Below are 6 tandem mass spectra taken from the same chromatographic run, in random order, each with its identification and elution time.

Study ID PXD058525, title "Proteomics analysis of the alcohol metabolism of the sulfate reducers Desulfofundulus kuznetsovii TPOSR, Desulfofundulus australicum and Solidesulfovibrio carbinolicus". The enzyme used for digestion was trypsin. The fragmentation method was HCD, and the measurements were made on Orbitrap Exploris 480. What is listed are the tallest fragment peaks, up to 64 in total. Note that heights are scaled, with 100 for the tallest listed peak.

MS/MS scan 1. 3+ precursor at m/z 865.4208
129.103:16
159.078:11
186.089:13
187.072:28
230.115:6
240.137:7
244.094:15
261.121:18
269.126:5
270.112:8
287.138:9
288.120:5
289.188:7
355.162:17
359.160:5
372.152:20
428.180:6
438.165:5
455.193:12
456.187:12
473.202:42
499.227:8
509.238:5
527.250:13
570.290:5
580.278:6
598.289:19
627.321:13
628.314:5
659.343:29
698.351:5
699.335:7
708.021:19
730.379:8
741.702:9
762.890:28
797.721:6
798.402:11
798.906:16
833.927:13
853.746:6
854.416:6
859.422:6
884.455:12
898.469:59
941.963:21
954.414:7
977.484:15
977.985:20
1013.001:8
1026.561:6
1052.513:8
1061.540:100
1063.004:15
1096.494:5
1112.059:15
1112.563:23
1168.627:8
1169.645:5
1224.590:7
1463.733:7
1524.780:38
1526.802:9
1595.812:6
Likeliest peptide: DAGQTPAADTAAPSGDAAKPAAPGTDAAK
Estimated confidence: 99%
Alternative assignments: none close
Fragment matches: 1061.540 -> y(24) 2+ | 898.469 -> y(10) | 473.202 -> b(5) | 1524.780 -> y(17) | 659.343 -> y(7) | 762.890 -> y(17) 2+ | 187.072 -> b(2) | 1112.563 -> y(25) 2+ isotope | 941.963 -> y(21) 2+ | 372.152 -> b(4) | 977.985 -> y(22) 2+ isotope | 355.162 -> internal-PAAD | 798.906 -> y(18) 2+ isotope | 129.103 -> y(1)-H2O | 244.094 -> b(3) | 1112.059 -> y(25) 2+ | 977.484 -> y(22) 2+ | 833.927 -> y(19) 2+ | 527.250 -> internal-PAADTA | 186.089 -> internal-GQ | 455.193 -> b(5)-H2O | 884.455 -> y(20) 2+ | 159.078 -> a(2) | 798.402 -> y(18) 2+ | 287.138 -> internal-GQT | 1052.513 -> y(24)-H2O 2+ | 1013.001 -> y(23) 2+ | 1168.627 -> y(13) | 730.379 -> y(8) | 270.112 -> internal-ADT-H2O | 240.137 -> internal-PAA | 1224.590 -> b(28) 2+ | 289.188 -> y(3) | 230.115 -> internal-QT | 428.180 -> internal-PSGDA | 1595.812 -> y(18) | 1026.561 -> y(11) | 859.422 -> parent-H2O 3+ | 359.160 -> internal-AADT | 288.120 -> internal-ADT | 269.126 -> internal-GQT-H2O
tR = 12.0 min

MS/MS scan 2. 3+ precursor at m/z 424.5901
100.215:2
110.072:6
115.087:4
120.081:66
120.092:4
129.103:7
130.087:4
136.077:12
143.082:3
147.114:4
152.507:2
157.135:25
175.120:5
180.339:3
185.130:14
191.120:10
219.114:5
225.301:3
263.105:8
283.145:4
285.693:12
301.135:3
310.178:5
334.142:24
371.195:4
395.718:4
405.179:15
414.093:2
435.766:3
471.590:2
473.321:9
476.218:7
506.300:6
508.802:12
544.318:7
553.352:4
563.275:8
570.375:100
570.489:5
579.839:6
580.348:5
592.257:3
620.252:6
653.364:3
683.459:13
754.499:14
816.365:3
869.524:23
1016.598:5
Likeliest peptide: IAAFDALPGKLR
Estimated confidence: 99%
Alternative assignments: none close
Fragment matches: 570.375 -> y(5) | 120.081 -> imm. F | 157.135 -> a(2) | 334.142 -> internal-AFD | 869.524 -> y(8) | 405.179 -> internal-AAFD | 185.130 -> b(2) | 754.499 -> y(7) | 683.459 -> y(6) | 508.802 -> y(9) 2+ | 285.693 -> y(5) 2+ | 191.120 -> internal-AF-CO | 473.321 -> y(4) | 263.105 -> internal-FD | 544.318 -> y(10) 2+ | 579.839 -> y(11) 2+ | 1016.598 -> y(9) | 219.114 -> internal-AF | 175.120 -> y(1) | 553.352 -> y(5)-NH3 | 115.087 -> internal-AA-CO | 143.082 -> internal-AA
tR = 25.9 min

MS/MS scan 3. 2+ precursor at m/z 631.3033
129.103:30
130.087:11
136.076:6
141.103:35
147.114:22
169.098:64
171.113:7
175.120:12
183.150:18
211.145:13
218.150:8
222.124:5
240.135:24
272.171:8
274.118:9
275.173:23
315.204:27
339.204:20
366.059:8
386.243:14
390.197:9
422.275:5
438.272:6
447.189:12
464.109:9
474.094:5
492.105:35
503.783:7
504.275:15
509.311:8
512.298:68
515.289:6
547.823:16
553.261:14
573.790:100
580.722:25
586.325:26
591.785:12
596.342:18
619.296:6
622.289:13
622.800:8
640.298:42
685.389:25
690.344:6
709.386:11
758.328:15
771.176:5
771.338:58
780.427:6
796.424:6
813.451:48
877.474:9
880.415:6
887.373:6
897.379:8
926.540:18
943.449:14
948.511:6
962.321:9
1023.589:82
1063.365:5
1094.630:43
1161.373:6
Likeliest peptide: DWGGRADELSR
Estimated confidence: 99%
Alternative assignments: none close
Fragment matches: 573.790 -> y(10) 2+ | 504.275 -> y(4) | 758.328 -> b(7) | 943.449 -> y(9)-NH3 | 622.289 -> parent-H2O 2+ | 175.120 -> y(1) | 274.118 -> a(2) | 690.344 -> y(6) | 887.373 -> b(8) | 619.296 -> y(5)
Further peaks fit a co-eluting peptide: APAPIQVAEAPAK/2 at m/z 631.86, with 147.114 -> y(1) | 169.098 -> b(2) | 218.150 -> y(2) | 240.135 -> b(3) | 315.204 -> y(3) | 386.243 -> y(4) | 586.325 -> y(6) | 685.389 -> y(7) | 813.451 -> y(8) | 926.540 -> y(9) | 1023.589 -> y(10) | 1094.630 -> y(11)
tR = 16.7 min

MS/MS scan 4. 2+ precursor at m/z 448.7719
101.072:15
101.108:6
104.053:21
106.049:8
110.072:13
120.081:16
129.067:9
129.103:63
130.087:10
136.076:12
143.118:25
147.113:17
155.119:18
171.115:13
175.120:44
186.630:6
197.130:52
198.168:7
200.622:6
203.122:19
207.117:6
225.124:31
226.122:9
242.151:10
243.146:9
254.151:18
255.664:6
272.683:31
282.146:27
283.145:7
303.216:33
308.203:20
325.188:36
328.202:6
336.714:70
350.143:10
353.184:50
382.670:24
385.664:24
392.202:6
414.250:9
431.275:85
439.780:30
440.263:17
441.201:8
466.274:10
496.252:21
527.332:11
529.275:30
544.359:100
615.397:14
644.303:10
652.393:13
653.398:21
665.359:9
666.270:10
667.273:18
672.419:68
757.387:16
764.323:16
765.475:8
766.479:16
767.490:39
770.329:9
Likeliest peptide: [Gln->pyro-Glu]-QLGALQKR
Estimated confidence: 99%
Alternative assignments: none close
Fragment matches: 544.359 -> y(4) | 431.275 -> y(3) | 336.714 -> y(6) 2+ | 672.419 -> y(6) | 197.130 -> a(2) | 353.184 -> b(4) | 175.120 -> y(1) | 325.188 -> a(4) | 303.216 -> y(2) | 225.124 -> b(2) | 272.683 -> y(4) 2+ | 282.146 -> b(3) | 143.118 -> internal-LG-CO | 308.203 -> y(5) 2+ | 254.151 -> a(3) | 440.263 -> parent-NH3 2+ | 101.072 -> imm. Q | 615.397 -> y(5) | 171.115 -> internal-LG | 527.332 -> y(4)-NH3 | 242.151 -> internal-LQ | 466.274 -> b(5) | 414.250 -> y(3)-NH3 | 129.067 -> internal-GA | 101.108 -> imm. K | 328.202 -> y(6)-NH3 2+
tR = 17.2 min

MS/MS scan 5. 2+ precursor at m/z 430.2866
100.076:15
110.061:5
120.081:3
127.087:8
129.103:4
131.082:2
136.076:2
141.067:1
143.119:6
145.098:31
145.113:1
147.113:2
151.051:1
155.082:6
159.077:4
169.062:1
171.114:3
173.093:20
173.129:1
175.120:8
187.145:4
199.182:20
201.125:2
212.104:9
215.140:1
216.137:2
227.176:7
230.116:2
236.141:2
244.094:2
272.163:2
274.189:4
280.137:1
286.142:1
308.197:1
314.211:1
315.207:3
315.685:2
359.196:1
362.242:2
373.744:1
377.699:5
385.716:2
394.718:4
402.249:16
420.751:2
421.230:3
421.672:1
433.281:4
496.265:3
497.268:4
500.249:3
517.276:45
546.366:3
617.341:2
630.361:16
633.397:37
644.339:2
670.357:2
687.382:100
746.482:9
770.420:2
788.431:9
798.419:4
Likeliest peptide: LLSLASKK
Estimated confidence: 99%
Alternative assignments: none close
Fragment matches: 633.397 -> y(6) | 199.182 -> a(2) | 746.482 -> y(7) | 227.176 -> b(2) | 433.281 -> y(4) | 129.103 -> y(1)-H2O | 546.366 -> y(5) | 362.242 -> y(3) | 147.113 -> y(1) | 373.744 -> y(7) 2+ | 314.211 -> b(3) | 308.197 -> y(6)-H2O 2+
tR = 11.0 min

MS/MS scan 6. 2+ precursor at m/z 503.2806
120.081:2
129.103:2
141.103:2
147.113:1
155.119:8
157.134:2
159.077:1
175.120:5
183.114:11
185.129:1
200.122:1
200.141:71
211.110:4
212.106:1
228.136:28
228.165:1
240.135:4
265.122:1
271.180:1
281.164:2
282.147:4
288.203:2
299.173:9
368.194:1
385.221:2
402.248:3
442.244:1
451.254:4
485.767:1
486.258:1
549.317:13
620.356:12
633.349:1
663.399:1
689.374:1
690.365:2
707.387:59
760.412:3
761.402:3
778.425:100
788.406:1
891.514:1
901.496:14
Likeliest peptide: NLASAFNLR
Estimated confidence: 99%
Alternative assignments: none close
Fragment matches: 778.425 -> y(7) | 200.141 -> a(2) | 707.387 -> y(6) | 228.136 -> b(2) | 549.317 -> y(4) | 620.356 -> y(5) | 299.173 -> b(3) | 175.120 -> y(1) | 211.110 -> b(2)-NH3 | 282.147 -> b(3)-NH3 | 760.412 -> y(7)-H2O | 761.402 -> y(7)-NH3 | 402.248 -> y(3) | 385.221 -> y(3)-NH3 | 120.081 -> imm. F | 690.365 -> y(6)-NH3 | 281.164 -> b(3)-H2O | 157.134 -> internal-LA-CO | 288.203 -> y(2) | 159.077 -> internal-AS | 689.374 -> y(6)-H2O | 891.514 -> y(8) | 185.129 -> internal-LA | 271.180 -> a(3) | 368.194 -> b(4)-H2O
tR = 28.0 min